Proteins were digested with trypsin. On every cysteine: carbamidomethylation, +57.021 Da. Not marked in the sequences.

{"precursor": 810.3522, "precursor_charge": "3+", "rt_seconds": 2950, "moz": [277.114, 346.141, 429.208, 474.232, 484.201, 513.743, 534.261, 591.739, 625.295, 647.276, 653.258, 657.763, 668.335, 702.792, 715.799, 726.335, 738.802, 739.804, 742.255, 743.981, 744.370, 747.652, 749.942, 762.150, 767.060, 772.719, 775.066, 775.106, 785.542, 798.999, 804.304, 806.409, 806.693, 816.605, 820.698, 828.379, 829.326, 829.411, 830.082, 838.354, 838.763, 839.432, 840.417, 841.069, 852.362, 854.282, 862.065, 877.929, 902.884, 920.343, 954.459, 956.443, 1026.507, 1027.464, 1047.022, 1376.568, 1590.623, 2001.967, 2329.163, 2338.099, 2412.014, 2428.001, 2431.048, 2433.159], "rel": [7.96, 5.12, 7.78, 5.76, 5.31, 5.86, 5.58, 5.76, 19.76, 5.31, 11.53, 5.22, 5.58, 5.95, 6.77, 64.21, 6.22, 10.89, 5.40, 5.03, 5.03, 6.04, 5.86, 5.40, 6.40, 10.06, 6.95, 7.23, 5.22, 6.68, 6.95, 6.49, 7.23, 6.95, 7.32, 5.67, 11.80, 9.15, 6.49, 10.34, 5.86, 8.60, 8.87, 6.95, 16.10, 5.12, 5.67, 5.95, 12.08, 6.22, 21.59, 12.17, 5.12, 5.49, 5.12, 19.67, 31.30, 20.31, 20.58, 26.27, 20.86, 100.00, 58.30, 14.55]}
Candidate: FECATDHLSDEVADITYSNNK
How sure: fairly high
Next best: -
Molecular formula: C102H153N27O40S
Precursor mass error: -5.8 ppm
Backbone bonds with an ion: 7 of 20
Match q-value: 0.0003
Neutral mass: 2428.035 Da
Cleavage: one end was not made by the enzyme
Residues the ladder does not order: F1-E2, C3-E11, Y17-K21
Explained peaks: 625.30 (y5), 726.34 (y6 +T), 839.43 (y7 +I), 954.46 (y8 +D), 277.11 (b2 +FE), 653.26 (b11++), 702.79 (b12++ +V), 1590.62 (b14 +AD), 852.36 (b15++ +I), 902.88 (b16++ +T)